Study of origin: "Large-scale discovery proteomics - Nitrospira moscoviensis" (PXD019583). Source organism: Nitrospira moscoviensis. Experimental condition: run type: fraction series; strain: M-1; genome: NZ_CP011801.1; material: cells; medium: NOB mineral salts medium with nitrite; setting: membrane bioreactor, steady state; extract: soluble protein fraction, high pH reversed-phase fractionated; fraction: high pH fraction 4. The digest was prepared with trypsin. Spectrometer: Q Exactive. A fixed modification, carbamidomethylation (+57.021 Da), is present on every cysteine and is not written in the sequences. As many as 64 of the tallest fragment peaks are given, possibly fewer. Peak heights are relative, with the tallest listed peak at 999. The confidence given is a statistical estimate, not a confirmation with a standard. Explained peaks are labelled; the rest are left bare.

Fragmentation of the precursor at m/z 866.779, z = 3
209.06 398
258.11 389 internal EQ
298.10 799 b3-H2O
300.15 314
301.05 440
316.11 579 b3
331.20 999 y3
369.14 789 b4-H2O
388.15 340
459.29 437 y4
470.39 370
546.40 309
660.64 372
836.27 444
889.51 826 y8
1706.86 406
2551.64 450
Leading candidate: EADALAAAADPLTEQLEPFSVKPSK [possible]
Observed mass: 2597.315 Da